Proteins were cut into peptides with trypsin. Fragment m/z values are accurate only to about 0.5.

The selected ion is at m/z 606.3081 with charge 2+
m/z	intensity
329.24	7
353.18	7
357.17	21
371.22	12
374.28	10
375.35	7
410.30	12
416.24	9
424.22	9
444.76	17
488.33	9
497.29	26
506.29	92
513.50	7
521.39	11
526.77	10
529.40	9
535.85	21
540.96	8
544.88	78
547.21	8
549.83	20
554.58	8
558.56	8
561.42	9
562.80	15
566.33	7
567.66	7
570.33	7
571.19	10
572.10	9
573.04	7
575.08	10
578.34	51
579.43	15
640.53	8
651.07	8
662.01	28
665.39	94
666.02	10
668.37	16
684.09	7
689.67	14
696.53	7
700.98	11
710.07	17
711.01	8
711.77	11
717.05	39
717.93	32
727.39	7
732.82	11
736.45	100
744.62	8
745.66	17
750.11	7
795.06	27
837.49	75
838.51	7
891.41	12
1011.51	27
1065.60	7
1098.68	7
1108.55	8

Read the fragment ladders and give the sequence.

The 2+ precursor ion, m/z 606.3081, has neutral mass 1210.602 Da.

Stepping through the y ions from the C-terminus, beginning from water plus a proton (19.018):
y(n) 374.28: +355.26 = a stretch that the mass alone does not identify
y(n) 521.39: +147.11 = F
y(n) 578.34: +56.95 = G
y(n) 665.39: +87.05 = S
y(n) 736.45: +71.06 = A
y(n) 837.49: +101.04 = T
y(n) 1011.51: +174.02 = a gap consistent with S + S
y(n) 1098.68: +87.17 = S
Last y ion to MH+: 112.93 = L/I

b-ion ladder, read starting at the N-terminus, from a single proton (1.007):
b(n) 547.21: +546.20 = a stretch that the mass alone does not identify
b(n) 1065.60: +518.39 = a stretch that the mass alone does not identify
The last b ion falls 128.00 short of MH+ minus water, which corresponds to K/Q

Given the precursor mass, the b ion at 1065.60 and the y ion at 374.28 break bonds that are 227.26 apart: a gap, perhaps A + R, or K/Q + V, or L/I + N

What the steps support is LS[gap 174.02]TASGF[gap 227.26](K/Q); they leave the rest open. Leu and Ile weigh the same, so both are written L.

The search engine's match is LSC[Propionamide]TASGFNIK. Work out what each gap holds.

C[Propionamide] accounts for the 174.02 gap (calc. 174.046).
NI accounts for the 227.26 gap (calc. 227.127).
Peptide mass: 1210.602 Da (calculated).

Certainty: 90%
Ion assignments: [(374.28, "y3"), (521.39, "y4"), (578.34, "y5"), (665.39, "y6"), (736.45, "y7"), (837.49, "y8"), (1011.51, "y9"), (506.29, "y9 2+"), (1098.68, "y10"), (549.83, "y10 2+"), (547.21, "b5"), (1065.60, "b10"), (357.17, "b3-H2O"), (579.43, "y5 isotope")]